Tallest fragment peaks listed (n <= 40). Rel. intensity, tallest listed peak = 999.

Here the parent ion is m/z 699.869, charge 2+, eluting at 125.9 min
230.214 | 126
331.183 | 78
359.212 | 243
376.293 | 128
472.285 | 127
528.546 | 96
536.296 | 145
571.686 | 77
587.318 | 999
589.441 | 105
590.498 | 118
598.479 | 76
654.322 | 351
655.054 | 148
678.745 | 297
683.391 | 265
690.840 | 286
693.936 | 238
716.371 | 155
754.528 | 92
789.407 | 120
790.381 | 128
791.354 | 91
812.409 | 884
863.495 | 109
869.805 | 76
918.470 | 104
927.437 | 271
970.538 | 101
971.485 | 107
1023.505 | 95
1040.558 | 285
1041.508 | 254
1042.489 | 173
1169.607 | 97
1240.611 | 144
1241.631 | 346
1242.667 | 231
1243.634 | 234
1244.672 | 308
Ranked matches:
* [TMT6plex]-EIDEFC[Carbamidomethyl]K[TMT6plex]	very high
Formula: C56[13C]8H101N11[15N]2O19S
Explained intensity: 45%
Bonds covered: 6 of 6
Protein: Sorbitol dehydrogenase (Sord, P27867)
Position in protein: 101-107
Species: Rattus norvegicus
Neutral mass: 1397.723 Da
Residues the ladder does not order: none
Annotated peaks: 359.212 [b1] | 472.285 [b2] | 536.296 [y2] | 587.318 [b3] | 683.391 [y3] | 690.840 [precursor-H2O++] | 716.371 [b4] | 812.409 [y4] | 927.437 [y5] | 1023.505 [b6] | 1040.558 [y6]

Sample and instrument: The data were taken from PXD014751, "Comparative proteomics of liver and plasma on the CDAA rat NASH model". Taxonomy: Rattus norvegicus. Recorded for this sample: strain: Han Wistar (RjHan:WI); time: 12 weeks on diet; diet: CDAA and CSAA animals mixed in one TMT plex. The peptides result from digestion with trypsin. The fragmentation method was CID, and the measurements were made on Orbitrap Fusion Lumos.